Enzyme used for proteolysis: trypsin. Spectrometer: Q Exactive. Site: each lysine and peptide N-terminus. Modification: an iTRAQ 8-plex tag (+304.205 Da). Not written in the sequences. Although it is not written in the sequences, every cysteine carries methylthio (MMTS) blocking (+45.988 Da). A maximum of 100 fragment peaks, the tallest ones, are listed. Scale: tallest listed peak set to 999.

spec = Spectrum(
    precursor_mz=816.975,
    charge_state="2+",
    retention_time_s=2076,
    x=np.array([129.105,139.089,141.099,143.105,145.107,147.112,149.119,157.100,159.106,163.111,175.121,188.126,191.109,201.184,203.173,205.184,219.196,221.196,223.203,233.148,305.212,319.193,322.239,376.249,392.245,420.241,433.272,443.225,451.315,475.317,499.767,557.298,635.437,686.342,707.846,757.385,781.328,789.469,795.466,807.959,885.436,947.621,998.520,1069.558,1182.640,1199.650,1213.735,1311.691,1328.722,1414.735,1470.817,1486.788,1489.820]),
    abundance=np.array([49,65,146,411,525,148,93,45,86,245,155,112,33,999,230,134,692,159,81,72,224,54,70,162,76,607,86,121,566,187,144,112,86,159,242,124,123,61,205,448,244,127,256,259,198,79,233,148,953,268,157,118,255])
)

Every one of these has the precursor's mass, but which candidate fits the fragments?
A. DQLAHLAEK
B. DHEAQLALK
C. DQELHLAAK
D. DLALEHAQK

It's B: DHEAQLALK. Matched b and y ion counts: 4 for A, 14 for B, 4 for C and 4 for D.

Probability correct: 90%
Peaks accounted for:
cleaved tag	305.212
a_1	392.245
b_1	420.241
b_5 2+	443.225
y_1	451.315
b_6 2+	499.767
b_2	557.298
y_3	635.437
b_3	686.342
b_4	757.385
b_5	885.436
y_6	947.621
b_6	998.520
b_7	1069.558
b_8	1182.640
y_8	1213.735